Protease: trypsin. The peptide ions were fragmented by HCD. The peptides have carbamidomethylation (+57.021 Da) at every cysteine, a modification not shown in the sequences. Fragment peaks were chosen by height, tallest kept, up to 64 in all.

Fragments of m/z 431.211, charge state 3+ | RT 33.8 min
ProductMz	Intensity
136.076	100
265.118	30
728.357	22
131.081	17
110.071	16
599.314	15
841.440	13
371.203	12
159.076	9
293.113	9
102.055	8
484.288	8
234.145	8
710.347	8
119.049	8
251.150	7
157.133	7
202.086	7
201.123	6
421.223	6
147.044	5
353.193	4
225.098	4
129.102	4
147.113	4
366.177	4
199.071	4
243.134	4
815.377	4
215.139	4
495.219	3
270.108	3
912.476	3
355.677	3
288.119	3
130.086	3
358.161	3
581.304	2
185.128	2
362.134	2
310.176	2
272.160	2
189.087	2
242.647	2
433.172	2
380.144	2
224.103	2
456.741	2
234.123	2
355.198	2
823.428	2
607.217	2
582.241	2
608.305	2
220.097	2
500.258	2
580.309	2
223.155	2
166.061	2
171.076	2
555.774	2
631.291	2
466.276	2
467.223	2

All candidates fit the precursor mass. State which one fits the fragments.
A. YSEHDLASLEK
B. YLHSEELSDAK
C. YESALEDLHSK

C, YESALEDLHSK. Totals of matched b and y ions: 4 for A, 1 for B and 14 for C.

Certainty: almost certain, 99%
Ion assignments: {"147.113": "y1+", "234.145": "y2+", "371.203": "y3+", "484.288": "y4+", "242.647": "y4++", "599.314": "y5+", "728.357": "y6+", "841.440": "y7+", "421.223": "y7++", "912.476": "y8+", "456.741": "y8++", "500.258": "y9++", "293.113": "b2+", "380.144": "b3+", "129.102": "y1-H2O+", "130.086": "y1-NH3+", "353.193": "y3-H2O+", "466.276": "y4-H2O+", "581.304": "y5-H2O+", "710.347": "y6-H2O+", "355.677": "y6-H2O++", "823.428": "y7-H2O+", "555.774": "y10-H2O++", "362.134": "b3-H2O+", "433.172": "b4-H2O+", "265.118": "a2+", "131.081": "internal SA-CO", "157.133": "internal AL-CO", "159.076": "internal SA", "185.128": "internal AL", "215.139": "internal LE-CO", "223.155": "internal LH-CO", "225.098": "internal HS", "243.134": "internal LE", "251.150": "internal LH", "270.108": "internal ESA-H2O", "272.160": "internal SAL", "288.119": "internal ESA", "358.161": "internal LED", "366.177": "internal DLH", "495.219": "internal EDLH", "102.055": "imm(E)", "110.071": "imm(H)", "136.076": "imm(Y)"}